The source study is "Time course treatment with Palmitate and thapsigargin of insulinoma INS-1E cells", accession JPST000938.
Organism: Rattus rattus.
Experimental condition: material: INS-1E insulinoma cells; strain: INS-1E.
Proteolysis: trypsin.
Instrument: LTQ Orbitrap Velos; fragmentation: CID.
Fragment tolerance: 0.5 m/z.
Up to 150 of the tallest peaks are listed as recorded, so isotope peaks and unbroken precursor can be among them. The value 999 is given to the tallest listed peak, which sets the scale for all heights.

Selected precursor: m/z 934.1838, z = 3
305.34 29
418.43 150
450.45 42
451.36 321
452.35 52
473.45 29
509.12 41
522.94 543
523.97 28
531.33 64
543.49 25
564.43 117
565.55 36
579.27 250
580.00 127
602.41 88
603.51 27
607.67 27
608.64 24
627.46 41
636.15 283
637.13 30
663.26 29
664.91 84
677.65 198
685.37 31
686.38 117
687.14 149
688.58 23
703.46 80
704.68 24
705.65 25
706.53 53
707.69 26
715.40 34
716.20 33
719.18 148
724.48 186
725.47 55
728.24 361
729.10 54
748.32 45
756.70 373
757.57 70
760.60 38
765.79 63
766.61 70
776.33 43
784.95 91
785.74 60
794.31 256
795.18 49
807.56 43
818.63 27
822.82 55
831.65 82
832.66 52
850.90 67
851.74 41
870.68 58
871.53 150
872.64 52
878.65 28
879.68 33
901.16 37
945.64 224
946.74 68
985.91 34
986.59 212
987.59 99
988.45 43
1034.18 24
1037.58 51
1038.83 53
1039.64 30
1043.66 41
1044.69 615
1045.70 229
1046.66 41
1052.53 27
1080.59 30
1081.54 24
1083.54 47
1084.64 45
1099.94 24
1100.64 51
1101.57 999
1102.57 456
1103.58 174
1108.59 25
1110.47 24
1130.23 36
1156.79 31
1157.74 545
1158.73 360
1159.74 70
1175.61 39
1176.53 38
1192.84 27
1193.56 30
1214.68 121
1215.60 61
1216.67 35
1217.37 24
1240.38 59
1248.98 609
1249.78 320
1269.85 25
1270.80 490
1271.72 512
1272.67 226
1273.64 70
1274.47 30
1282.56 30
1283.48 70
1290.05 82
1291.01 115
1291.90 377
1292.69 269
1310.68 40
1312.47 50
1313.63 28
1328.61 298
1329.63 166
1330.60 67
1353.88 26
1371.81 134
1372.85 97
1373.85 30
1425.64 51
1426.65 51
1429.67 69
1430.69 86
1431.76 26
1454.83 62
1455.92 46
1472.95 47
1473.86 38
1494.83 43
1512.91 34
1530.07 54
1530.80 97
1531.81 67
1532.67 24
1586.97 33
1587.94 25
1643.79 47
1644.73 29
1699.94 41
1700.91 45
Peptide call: [+304.2054]-ILATGANVILTTGGIDDM[+15.9949]C[+57.0215]LK[+304.2054]
Confidence: 99%
Mods: an iTRAQ 8-plex tag on the N-terminus, oxidation on M18, carbamidomethylation on C19 and an iTRAQ 8-plex tag on K21
Share of listed intensity explained: 63%
Source protein: T-complex protein 1 subunit alpha (Tcp1, P28480)
Position in protein: 278-298
Measured neutral mass: 2799.530 Da
Stretches of unproven order: L2-A3
Fragment assignments: b1 (418.43), y1 (451.36), y1 M+1 (452.35), b8(2+) (522.94), y2 (564.43), y2 M+1 (565.55), b3 (602.41), b3 M+1 (603.51), b10(2+) (636.15), y9(2+) (664.91), b11-H2O(2+) (677.65), b11(2+) (686.38), b4 (703.46), y10(2+) (715.40), y3 (724.48), y3 M+1 (725.47), b12-H2O(2+) (728.24), b13-H2O(2+) (756.70), b5 (760.60), b14-H2O(2+) (784.95), b14(2+) (794.31), b6 (831.65), b6 M+1 (832.66), y4 (871.53), y4 M+1 (872.64), b7 (945.64), b7 M+1 (946.74), y5 (986.59), y5 M+1 (987.59), b8 (1044.69), b8 M+1 (1045.70), y6-H2O (1083.54), y6 (1101.57), y6 M+1 (1102.57), b9 (1157.74), b9 M+1 (1158.73), y7 (1214.68), y7 M+1 (1215.60), b10 (1270.80), y8 (1271.72), y8 M+1 (1272.67), y9-H2O (1310.68), y9 (1328.61), y9 M+1 (1329.63), b11 (1371.81), b11 M+1 (1372.85), y10 (1429.67), b12 (1472.95), b12 M+1 (1473.86), y11 (1530.80), y11 M+1 (1531.81), b14 (1586.97), b14 M+1 (1587.94), y12 (1643.79), y12 M+1 (1644.73)